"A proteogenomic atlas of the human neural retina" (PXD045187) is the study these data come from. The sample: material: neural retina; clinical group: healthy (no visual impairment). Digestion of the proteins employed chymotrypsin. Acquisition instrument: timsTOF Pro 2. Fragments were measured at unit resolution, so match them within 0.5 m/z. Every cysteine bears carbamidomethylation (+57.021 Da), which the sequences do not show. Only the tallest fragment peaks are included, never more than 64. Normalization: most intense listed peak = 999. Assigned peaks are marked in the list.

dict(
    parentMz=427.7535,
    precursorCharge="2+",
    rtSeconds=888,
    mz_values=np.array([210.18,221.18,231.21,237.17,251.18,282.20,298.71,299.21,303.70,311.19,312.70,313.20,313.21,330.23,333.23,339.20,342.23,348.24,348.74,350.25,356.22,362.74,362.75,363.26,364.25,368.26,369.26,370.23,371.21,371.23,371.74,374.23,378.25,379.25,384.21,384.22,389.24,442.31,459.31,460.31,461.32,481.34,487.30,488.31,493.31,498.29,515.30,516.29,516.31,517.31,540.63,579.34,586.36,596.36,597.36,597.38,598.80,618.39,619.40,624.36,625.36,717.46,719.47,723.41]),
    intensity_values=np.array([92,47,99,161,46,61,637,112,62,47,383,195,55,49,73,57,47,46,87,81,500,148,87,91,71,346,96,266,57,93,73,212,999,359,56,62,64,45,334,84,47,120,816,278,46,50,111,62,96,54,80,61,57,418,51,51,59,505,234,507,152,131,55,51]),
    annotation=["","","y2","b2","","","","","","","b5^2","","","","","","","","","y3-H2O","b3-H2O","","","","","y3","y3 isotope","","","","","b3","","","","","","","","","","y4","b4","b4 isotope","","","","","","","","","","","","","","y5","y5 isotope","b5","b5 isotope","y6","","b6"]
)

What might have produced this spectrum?
HVHLHVL (near certain, 99%)

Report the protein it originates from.
Adenosine 5'-monophosphoramidase HINT1 (HINT1, P49773), residues 110 to 116; the same sequence is also encoded elsewhere (other genes: 1).

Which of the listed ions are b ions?
b2, b3, b4, b5 and b6.